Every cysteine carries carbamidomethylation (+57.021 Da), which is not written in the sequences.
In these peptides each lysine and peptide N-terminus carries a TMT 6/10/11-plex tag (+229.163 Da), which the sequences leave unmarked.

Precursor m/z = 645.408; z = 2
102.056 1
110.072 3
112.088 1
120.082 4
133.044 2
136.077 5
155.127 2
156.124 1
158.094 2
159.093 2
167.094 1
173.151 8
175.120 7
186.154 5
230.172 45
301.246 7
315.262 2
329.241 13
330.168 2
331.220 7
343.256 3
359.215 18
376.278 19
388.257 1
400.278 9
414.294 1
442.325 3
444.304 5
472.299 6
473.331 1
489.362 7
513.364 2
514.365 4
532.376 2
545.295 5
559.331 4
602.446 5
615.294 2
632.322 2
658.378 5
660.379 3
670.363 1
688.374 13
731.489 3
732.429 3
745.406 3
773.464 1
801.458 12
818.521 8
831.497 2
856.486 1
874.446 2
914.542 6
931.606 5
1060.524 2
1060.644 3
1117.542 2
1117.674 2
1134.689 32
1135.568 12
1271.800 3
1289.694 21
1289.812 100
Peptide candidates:
- EISELIK, 98%
Molecular formula: C53[13C]8H106N10[15N]2O17
Calculated monoisotopic mass: 1288.8008 Da
Explained intensity: 58%
Cleavages seen: 6 of 6
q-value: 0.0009
Measured neutral mass: 1288.801 Da
Peptide ends: one end was not made by the enzyme
Residues the ladder does not order: none
Ions assigned: 102.056 imm. E; 230.172 whole tag; 330.168 int(ISE); 331.220 a1; 359.215 b1; 376.278 y1; 444.304 a2; 472.299 b2; 489.362 y2; 559.331 b3; 602.446 y3; 660.379 a4; 670.363 b4-H2O; 688.374 b4; 731.489 y4; 773.464 a5; 801.458 b5; 818.521 y5; 914.542 b6; 931.606 y6; 1289.812 parent

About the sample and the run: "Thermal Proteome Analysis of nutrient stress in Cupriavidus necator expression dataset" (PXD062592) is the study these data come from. Sample from Cupriavidus necator H16. Recorded for this sample: strain: H16; material: cells. Protease for the digest: trypsin. MS instrument: Q Exactive. Fragment m/z values are singly charged equivalents where a charge could be assigned, and as recorded otherwise.